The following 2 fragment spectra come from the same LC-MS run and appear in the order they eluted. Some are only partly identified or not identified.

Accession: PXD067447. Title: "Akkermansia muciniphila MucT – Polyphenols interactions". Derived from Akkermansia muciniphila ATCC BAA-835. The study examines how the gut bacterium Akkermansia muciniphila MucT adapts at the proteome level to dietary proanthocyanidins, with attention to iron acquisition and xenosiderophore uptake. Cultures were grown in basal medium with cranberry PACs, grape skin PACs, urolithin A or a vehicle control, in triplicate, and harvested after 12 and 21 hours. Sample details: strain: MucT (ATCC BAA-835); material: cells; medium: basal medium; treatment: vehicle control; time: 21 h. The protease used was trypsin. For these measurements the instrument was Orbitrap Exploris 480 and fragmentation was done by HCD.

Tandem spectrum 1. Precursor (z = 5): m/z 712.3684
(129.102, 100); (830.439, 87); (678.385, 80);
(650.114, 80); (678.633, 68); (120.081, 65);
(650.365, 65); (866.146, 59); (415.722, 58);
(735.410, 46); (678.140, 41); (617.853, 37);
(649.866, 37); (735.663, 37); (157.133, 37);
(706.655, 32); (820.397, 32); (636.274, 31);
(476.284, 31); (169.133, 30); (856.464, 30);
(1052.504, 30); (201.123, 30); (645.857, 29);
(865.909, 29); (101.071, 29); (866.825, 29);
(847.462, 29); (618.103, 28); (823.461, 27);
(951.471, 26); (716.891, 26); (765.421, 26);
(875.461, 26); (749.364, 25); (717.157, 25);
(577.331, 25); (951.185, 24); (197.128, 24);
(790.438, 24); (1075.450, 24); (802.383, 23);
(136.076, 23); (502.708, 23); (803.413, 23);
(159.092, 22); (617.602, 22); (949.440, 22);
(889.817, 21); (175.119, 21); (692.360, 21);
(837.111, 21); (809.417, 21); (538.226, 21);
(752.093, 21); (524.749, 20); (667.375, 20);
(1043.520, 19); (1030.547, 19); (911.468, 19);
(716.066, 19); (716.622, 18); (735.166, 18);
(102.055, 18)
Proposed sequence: IKDCGGIDLQILGIGRTGHIGFNEPGSDDTTVTR isolated at M+2 (prob. 0.55); something unlisted (prob. 0.45)
Fragment annotation: 175.119 y1, 476.284 y4, 577.331 y5, 692.360 y6, 524.749 y10 2+, 802.383 b8, 1043.520 b10, 101.071 immonium Q, 102.055 immonium E, 120.081 immonium F

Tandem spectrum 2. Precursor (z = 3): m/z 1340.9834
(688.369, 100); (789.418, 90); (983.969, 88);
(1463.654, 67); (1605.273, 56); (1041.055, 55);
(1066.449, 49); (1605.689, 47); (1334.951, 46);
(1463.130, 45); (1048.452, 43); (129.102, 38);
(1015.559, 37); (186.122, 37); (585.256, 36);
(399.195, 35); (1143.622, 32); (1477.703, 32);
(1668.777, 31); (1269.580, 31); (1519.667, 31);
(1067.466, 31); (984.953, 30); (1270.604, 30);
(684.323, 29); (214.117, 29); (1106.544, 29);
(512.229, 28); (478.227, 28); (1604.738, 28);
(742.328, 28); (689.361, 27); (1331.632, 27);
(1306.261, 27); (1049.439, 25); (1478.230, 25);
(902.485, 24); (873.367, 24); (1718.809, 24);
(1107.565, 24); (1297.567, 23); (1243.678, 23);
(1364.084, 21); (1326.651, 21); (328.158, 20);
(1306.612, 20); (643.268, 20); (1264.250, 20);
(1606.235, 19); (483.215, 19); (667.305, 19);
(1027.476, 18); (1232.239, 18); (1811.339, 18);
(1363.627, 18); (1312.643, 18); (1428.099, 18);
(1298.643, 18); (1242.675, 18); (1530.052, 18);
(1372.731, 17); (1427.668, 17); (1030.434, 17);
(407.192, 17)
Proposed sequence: NVNAGEVQGLLAQCYFKMSPPAFEKGMENLTSCVTSR isolated at M+1 (prob. 0.90)
Source protein: Tetratricopeptide TPR_2 repeat protein (Amuc_0544, B2UP12)
Protein positions: 153-189
Order not shown by the fragments: N1-V2, G5-E6, G9-Q13, C14-M18, P20-K25, G26-R37
Fragment annotation: 1297.567 y12, 1363.627 y24 2+, 1604.738 y29 2+, 1668.777 y30 2+, 1811.339 y33 2+, 214.117 b2, 328.158 b3, 399.195 b4, 585.256 b6, 684.323 b7, 983.969 b18 2+, 1027.476 b19 2+, 667.305 b7-NH3, 186.122 a2, 1334.951 precursor-NH3 3+